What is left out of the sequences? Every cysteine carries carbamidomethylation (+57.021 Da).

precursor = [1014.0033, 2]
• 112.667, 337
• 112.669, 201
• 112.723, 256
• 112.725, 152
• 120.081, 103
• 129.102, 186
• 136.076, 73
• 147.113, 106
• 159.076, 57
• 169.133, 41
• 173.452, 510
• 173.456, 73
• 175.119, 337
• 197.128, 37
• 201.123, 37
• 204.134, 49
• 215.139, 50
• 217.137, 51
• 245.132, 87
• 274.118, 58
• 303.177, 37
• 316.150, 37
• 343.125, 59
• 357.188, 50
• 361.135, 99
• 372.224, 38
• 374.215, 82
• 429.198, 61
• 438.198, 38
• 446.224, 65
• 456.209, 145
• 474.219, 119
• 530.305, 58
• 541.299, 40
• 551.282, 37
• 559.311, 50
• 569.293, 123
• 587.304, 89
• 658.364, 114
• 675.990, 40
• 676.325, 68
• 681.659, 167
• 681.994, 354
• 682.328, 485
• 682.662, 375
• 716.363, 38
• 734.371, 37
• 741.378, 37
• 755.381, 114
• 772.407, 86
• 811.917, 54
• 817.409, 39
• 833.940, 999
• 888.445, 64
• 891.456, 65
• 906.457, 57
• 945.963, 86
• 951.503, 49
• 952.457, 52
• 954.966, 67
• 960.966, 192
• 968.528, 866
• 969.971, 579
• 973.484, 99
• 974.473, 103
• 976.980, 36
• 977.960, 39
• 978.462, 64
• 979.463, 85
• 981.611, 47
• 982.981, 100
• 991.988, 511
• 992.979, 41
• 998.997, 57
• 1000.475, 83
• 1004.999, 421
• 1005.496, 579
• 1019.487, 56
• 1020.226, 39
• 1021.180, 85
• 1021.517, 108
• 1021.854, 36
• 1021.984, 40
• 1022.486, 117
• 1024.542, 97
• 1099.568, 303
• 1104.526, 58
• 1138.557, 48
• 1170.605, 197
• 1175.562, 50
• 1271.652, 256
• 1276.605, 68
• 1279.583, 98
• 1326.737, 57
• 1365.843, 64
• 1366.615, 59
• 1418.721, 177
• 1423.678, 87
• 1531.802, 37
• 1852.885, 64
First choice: not identified

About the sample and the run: Species in the dataset: Sulfurospirillum multivorans and Sulfurospirillum cavolei NBRC 109482. Sample details: material: cells; extract: crude extract, short SDS gel cleanup. The digest was prepared with trypsin. Spectra were acquired by HCD fragmentation; the instrument was Orbitrap Fusion.